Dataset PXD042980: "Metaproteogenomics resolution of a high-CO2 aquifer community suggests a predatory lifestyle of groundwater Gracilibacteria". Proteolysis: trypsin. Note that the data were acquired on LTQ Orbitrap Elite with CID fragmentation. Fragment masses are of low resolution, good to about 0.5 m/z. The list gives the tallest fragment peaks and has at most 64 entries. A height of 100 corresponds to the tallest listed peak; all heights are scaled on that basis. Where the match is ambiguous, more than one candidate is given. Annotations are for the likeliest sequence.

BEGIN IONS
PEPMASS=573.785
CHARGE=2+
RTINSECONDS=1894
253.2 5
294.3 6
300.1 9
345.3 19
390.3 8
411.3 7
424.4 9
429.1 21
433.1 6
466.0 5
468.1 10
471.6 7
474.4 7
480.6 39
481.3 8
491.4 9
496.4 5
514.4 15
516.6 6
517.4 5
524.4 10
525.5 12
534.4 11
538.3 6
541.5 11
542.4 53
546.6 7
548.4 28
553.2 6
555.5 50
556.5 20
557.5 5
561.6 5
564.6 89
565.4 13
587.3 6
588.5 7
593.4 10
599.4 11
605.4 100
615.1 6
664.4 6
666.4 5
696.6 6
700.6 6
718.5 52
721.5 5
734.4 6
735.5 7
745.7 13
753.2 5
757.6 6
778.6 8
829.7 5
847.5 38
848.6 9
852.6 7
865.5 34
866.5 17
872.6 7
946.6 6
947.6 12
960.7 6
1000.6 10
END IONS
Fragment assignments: 390.3 (y3 +DQK), 491.4 (y4 +T), 548.4 (y5 +G), 605.4 (y6 +G), 718.5 (y7 +I), 847.5 (y8 +E), 424.4 (y8^2), 960.7 (y9 +L), 480.6 (y9^2), 300.1 (b3 +ADL), 429.1 (b4 +E), 542.4 (b5 +I), 599.4 (b6 +G), 757.6 (b8 +GT), 872.6 (b9 +D), 1000.6 (b10 +Q), 411.3 (b4-H2O), 524.4 (b5-H2O), 514.4 (a5), 564.6 (precursor-H2O^2), 848.6 (y8 iso1)
Putative peptide: ADLEIGGTDQK
ID confidence: 0.35
Could also be: ADLELGGTDQK, probability 0.30; ADIELGGTDQK, probability 0.30
These differ only by I and L, which have the same mass.